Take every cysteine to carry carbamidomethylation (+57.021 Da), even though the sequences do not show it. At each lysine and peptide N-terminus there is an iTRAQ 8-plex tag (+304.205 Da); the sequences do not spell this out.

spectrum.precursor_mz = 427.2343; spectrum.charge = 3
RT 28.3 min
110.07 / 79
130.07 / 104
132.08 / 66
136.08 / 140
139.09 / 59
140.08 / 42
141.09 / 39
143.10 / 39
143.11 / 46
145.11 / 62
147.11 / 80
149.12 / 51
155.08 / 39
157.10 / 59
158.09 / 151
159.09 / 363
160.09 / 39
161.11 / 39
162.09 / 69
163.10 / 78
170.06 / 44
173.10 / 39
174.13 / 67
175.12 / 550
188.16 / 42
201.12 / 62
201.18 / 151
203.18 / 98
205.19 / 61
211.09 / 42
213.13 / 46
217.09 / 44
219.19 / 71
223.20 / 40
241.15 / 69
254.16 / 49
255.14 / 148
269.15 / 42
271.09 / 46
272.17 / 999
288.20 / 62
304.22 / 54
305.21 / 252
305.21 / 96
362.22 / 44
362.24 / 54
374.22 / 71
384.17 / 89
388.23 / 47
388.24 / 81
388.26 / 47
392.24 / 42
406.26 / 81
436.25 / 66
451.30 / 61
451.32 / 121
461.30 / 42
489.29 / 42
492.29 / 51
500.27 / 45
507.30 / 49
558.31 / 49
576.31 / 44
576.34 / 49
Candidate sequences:
1. TTSWIDPR (confidence 0.65)
2. TTSWLDPR (confidence 0.25)
Mass alone cannot separate the I and L versions.
Observed mass: 1278.681 Da
Fragment matches for the leading candidate: 175.12 is y1, 272.17 is y2, 406.26 is b1, 507.30 is b2, 158.09 is y1-17, 254.16 is y2-18, 255.14 is y2-17, 576.34 is b3-18, 159.09 is Imm-W, 305.21 is cleaved tag

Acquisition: The sample originates from Felis catus. Experimental condition: time: 7 days post-infection. The protein sample was treated with trypsin for digestion. Source instrument: TripleTOF 5600.